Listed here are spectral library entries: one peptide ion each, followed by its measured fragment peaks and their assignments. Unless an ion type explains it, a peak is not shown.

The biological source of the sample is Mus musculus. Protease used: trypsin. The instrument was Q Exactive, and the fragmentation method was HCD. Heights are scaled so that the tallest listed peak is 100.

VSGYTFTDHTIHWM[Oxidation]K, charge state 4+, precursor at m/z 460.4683
[129.10, 13] <y1-H2O>
[130.09, 11] <y1-NH3>
[136.08, 100] <Y immonium>
[147.11, 13] <y1>
[159.09, 10] <W immonium>
[159.11, 13] <a2>
[187.11, 5] <b2>
[230.15, 5] <y2-CH4SO>
[294.15, 10] <y2>
[416.23, 6] <y3-CH4SO>
[480.23, 9] <y3>
[560.78, 6] <y9-CH4SO++>
[592.78, 6] <y9++>
[617.29, 8] <y4>
[634.31, 5] <y10-CH4SO++>
[666.31, 6] <y10++>
[684.84, 6] <y11-CH4SO++>
[716.84, 7] <y11++>
[767.42, 6] <y6-CH4SO>
[798.37, 6] <y12++>
Probability correct: 99%

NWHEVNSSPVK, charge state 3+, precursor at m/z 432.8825
[102.05, 18] <E immonium>
[110.07, 30] <H immonium>
[129.10, 84] <y1-H2O>
[130.09, 44] <y1-NH3>
[147.11, 75] <y1>
[159.09, 19] <W immonium>
[169.13, 47] <PV-CO internal>
[172.12, 17] <y3++>
[197.13, 26] <PV internal>
[246.18, 21] <y2>
[267.11, 18] <HE internal>
[273.13, 9] <a2>
[324.15, 16] <WH internal>
[343.23, 100] <y3>
[430.27, 22] <y4>
[438.19, 12] <b3>
[498.76, 10] <y9++>
[517.30, 29] <y5>
[550.20, 9] <b4-NH3>
[567.23, 18] <b4>
[614.31, 9] <y6-NH3>
[631.34, 23] <y6>
[666.30, 9] <b5>
[859.45, 10] <y8>
Probability correct: 99%